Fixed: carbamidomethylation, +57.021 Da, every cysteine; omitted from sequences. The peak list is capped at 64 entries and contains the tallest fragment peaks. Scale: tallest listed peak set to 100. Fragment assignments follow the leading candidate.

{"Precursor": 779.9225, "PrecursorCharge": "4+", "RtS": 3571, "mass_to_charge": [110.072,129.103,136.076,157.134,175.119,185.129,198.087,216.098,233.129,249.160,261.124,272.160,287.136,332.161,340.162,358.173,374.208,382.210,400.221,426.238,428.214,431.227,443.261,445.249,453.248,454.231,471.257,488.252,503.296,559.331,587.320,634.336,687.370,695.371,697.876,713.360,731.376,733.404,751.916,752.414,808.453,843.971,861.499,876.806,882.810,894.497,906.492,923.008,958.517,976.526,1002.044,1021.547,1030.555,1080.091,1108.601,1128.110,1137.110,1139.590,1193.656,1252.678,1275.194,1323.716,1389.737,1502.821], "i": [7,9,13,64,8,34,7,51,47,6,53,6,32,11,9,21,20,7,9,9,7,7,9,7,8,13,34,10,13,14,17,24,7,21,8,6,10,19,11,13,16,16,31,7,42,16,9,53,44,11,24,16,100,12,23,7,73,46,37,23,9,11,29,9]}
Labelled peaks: y1 +R (175.119); y4 +TVQ (503.296); y5 +M (634.336); y6 +V (733.404); y7 +K (861.499); y8 +D (976.526); y9 +Y (1139.590); y10 +I (1252.678); y11 +H (1389.737); y11++ (695.371); y12 +L (1502.821); y12++ (751.916); y13++ +L (808.453); y14++ +A (843.971); y15++ +T (894.497); y16++ +G (923.008); y18++ +SA (1002.044); y19++ +G (1030.555); y19+++ (687.370); y20++ +V (1080.091); y21++ +G (1108.601); y22++ +G (1137.110); y23++ +L (1193.656); y24++ +Y (1275.194); y25++ +P (1323.716); y25+++ (882.810); y26+++ +A (906.492); b2 +AI (185.129); b3 +S (272.160); b4 +Q (400.221); b5 +A (471.257); b7 +PY (731.376); y19-H2O++ (1021.547); y22-H2O++ (1128.110); b4-H2O (382.210); b5-H2O (453.248); b5-NH3 (454.231); b7-H2O (713.360); a2 (157.134); a5 (443.261); int SQ-H2O (198.087); int SQ (216.098); int PY-CO (233.129); int PY (261.124); int SQA (287.136); int APY (332.161); int PYL (374.208); int PYLG (431.227); int APYL (445.249); int PYLGG (488.252); int PYLGGV (587.320); imm(H) (110.072); imm(Y) (136.076); y12++ iso1 (752.414)
Likeliest peptide: AISQAPYLGGVGSAGTALLHIYDKVMTVQR
Probability correct: 99%
Theoretical neutral mass: 3115.6488 Da; Bond coverage: 25 of 29; Source protein: von Willebrand factor A domain-containing protein 2 (VWA2, Q5GFL6); Position in protein: 597-626; Order not fixed by the main ion series: A1-I2, S13-A14, T27-Q29

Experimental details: The material is from Homo sapiens. Protein cleavage by trypsin. Frag. method: HCD.